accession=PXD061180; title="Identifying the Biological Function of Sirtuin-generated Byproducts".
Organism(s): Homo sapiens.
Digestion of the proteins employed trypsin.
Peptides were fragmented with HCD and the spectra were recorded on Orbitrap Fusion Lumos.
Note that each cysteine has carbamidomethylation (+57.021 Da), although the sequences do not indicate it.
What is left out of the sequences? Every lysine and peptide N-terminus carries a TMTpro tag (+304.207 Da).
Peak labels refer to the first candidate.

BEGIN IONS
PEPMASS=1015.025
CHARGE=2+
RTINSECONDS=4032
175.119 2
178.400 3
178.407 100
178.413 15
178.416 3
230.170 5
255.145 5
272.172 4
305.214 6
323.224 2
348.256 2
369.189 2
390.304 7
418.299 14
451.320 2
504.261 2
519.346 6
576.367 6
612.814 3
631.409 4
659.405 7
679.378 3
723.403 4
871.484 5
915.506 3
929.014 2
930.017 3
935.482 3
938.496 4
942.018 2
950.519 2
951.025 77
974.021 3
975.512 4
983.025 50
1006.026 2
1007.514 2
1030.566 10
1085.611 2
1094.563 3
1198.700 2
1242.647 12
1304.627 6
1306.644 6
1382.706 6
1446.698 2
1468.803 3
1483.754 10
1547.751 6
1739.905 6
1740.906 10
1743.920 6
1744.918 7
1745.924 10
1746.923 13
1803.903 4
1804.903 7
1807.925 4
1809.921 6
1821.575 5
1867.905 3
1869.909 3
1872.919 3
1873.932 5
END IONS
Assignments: {"175.119": "y1 +R", "272.172": "y2 +P", "1094.563": "y9", "1306.644": "y11 +PD", "418.299": "b1 +L", "519.346": "b2 +T", "576.367": "b3 +G", "723.403": "b4 +M[+15.9949]", "935.482": "b6 +PD", "255.145": "y2-NH3", "369.189": "y3-NH3", "1030.566": "y9-CH4SO", "1242.647": "y11-CH4SO", "1446.698": "y13-CH4SO", "1547.751": "y14-CH4SO", "659.405": "b4-CH4SO", "871.484": "b6-CH4SO", "1085.611": "b8-CH4SO", "1198.700": "b9-CH4SO", "390.304": "a1", "983.025": "parent-CH4SO²⁺", "1006.026": "parent-H2O²⁺", "305.214": "cleaved tag"}
Match: LTGM[+15.9949]PDLTLSFM[+15.9949]NPR
Match confidence: probable
Other contenders: -
Calculated mass: 2028.0345 Da; Intensity explained: 32%; Bonds covered: 7 of 14; Organism: Homo sapiens; Order taken from the database: P5-D6, L7-N13